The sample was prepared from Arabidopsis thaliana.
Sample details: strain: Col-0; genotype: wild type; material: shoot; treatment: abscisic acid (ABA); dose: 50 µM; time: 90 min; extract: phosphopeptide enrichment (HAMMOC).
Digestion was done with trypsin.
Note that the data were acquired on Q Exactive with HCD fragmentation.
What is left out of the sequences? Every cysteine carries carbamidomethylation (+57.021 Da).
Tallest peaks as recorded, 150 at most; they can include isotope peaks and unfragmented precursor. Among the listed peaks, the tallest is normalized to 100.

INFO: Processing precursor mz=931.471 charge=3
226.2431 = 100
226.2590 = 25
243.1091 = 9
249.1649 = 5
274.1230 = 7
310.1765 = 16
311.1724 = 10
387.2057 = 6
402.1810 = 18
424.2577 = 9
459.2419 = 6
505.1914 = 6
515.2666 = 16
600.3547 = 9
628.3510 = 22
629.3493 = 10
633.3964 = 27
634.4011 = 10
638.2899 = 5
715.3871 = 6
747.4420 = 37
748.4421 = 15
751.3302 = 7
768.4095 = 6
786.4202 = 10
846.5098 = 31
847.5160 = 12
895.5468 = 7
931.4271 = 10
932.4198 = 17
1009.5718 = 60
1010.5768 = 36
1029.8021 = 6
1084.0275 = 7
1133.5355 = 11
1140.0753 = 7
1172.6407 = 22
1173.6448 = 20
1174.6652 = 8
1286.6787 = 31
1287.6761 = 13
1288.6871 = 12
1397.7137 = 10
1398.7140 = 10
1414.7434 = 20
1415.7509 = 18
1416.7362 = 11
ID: GAICLLSAGSSDFVQNYYVNPLLYK
Probability correct: 0.99
Modifications: only the fixed ones
Molecular formula: C128H194N30O38S
Theoretical neutral mass: 2791.3891 Da
Intensity explained: 69%
Cleavages seen: 13 of 24
Neutral mass: 2791.391 Da
Order taken from the database: G1-C4, G9-V14, P21-L23, Y24-K25
Fragment ions: 243.11 (int(QN)), 274.12 (int(IC)), 310.18 (y2), 311.17 (int(VNP)), 387.21 (int(ICL)), 402.18 (b4), 424.26 (int(VNPL)), 515.27 (b5), 600.35 (a6), 628.35 (b6), 629.35 (b6 M+1), 633.40 (y5), 634.40 (y5 M+1), 715.39 (b7), 747.44 (y6), 748.44 (y6 M+1), 768.41 (b8-H2O), 786.42 (b8), 846.51 (y7), 847.52 (y7 M+1), 1009.57 (y8), 1010.58 (y8 M+1), 1172.64 (y9), 1173.64 (y9 M+1), 1286.68 (y10), 1287.68 (y10 M+1), 1288.69 (y10 M+2), 1397.71 (y11-NH3), 1398.71 (y11-NH3 M+1), 1414.74 (y11), 1415.75 (y11 M+1)